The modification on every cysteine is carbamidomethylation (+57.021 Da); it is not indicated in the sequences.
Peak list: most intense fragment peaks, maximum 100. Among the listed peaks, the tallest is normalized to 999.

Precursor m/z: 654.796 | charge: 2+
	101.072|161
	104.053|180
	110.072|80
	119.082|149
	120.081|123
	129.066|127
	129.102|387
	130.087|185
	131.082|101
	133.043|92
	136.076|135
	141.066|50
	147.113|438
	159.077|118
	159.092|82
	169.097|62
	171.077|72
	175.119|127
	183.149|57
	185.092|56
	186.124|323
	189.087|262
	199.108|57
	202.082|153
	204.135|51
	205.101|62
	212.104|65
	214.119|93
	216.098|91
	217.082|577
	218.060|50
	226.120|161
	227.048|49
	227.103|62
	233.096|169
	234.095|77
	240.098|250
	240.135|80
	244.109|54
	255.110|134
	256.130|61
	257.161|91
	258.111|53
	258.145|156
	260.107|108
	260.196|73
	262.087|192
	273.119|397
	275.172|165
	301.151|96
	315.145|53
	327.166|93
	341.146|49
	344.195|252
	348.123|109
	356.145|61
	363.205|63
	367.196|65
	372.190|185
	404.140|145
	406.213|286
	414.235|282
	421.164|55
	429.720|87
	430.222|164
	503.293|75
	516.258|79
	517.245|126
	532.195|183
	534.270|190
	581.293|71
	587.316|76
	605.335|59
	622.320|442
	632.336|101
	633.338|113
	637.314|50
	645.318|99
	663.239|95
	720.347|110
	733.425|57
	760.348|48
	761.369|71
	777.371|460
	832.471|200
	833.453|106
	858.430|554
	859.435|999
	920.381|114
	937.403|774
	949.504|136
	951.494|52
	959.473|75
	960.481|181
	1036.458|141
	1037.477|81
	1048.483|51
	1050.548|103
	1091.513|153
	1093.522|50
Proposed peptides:
  ASNVCGWQMQK [almost certain, 99%]
Molecular formula: C54H85N17O17S2
Monoisotopic mass: 1307.5751 Da
Bond coverage: 9 of 10
Precursor neutral mass: 1307.577 Da
Interpreted peaks: immonium Q (101.072), immonium M (104.053), y1-18 (129.102), y1-17 (130.087), a2 (131.082), immonium C(cam) (133.043), b2-18 (141.066), y1 (147.113), b2 (159.077), immonium W (159.092), b3-18 (255.110), y2-18 (257.161), y2-17 (258.145), b3 (273.119), y2 (275.172), SNV internal (301.151), a4 (344.195), b4 (372.190), CGW internal (404.140), y3 (406.213), y4-18 (516.258), y4-17 (517.245), CGWQ internal (532.195), y4 (534.270), y5 (720.347), y6-17 (760.348), y6 (777.371), y7-17 (920.381), y7 (937.403)

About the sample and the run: Sample species: Dreissena rostriformis bugensis. Sample conditions: material: digestive gland. For digestion, trypsin was used. The mass spectrometer used for acquisition was Q Exactive HF-X.